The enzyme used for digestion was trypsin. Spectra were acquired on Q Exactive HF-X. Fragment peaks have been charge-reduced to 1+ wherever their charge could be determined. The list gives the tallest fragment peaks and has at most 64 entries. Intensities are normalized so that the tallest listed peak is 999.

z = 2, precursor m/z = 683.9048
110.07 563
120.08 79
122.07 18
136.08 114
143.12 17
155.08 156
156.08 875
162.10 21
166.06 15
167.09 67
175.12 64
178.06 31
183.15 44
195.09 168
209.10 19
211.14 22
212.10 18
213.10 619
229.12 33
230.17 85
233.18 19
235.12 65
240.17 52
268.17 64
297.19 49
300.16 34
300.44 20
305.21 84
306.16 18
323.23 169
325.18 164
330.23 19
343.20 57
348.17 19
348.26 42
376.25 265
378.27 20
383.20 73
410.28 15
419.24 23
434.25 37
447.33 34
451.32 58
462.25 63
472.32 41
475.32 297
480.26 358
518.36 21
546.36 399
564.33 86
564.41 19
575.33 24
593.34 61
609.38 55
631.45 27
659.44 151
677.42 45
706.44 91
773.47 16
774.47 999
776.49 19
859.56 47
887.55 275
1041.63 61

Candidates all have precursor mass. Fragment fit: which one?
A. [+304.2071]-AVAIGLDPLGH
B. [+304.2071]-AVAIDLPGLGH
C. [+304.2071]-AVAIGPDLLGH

Answer B: [+304.2071]-AVAIDLPGLGH.

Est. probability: 99%
Identified fragments:
110.07 → imm. H
155.08 → int(PG)
156.08 → y(1)
183.15 → int(LP-CO)
195.09 → y(2)-H2O
211.14 → int(LP)
213.10 → y(2)
229.12 → int(ID)
268.17 → int(LPG)
300.16 → int(AID)
305.21 → tag ion
348.26 → a(1)
376.25 → b(1)
383.20 → y(4)
447.33 → a(2)
475.32 → b(2)
480.26 → y(5)
518.36 → a(3)
546.36 → b(3)
593.34 → y(6)
631.45 → a(4)
659.44 → b(4)
774.47 → b(5)
859.56 → a(6)
887.55 → b(6)
1041.63 → b(8)